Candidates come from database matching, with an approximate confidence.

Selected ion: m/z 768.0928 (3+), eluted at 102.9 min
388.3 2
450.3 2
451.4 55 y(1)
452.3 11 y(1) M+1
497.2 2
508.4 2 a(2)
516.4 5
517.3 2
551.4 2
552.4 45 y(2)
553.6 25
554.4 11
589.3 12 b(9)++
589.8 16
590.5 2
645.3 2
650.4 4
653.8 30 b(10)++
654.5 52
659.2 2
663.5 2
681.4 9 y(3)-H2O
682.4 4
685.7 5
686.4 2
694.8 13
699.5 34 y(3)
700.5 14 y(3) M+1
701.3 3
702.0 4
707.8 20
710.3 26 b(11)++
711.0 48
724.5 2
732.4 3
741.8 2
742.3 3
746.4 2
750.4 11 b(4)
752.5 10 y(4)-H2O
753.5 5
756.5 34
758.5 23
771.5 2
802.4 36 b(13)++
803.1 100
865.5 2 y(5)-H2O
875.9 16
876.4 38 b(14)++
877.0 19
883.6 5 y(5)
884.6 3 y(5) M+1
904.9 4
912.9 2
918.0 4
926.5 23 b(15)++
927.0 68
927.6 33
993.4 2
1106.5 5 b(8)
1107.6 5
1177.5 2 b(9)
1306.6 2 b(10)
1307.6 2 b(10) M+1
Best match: (tmtpro)-AC(cam)VDADGLAELIAFTK(tmtpro)
Match confidence: 0.99
Modifications: a TMTpro tag on the N-terminus, carbamidomethylation on C2 and a TMTpro tag on K16; Monoisotopic mass: 2301.2536 Da; Backbone bonds with an ion: 8 of 15; From protein: asparagine synthase (glutamine-hydrolyzing) (KY5_0589c, A0A291Q285); Residues: 176-191; Taxon: Streptomyces formicae; Observed mass: 2301.257 Da

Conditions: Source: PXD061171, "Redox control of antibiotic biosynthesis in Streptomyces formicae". In terms of species, the sample is from Streptomyces formicae. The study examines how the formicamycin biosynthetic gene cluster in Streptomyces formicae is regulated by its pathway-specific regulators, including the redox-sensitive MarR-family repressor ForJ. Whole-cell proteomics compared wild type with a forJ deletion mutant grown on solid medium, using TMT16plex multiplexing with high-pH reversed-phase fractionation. Sample conditions: material: whole-cell biomass; medium: SFM agar; time: 5 days growth. Enzymatic digestion was performed using trypsin. Run on Orbitrap Eclipse, fragmented with CID. The fragment scans are low resolution (about ±0.5 m/z).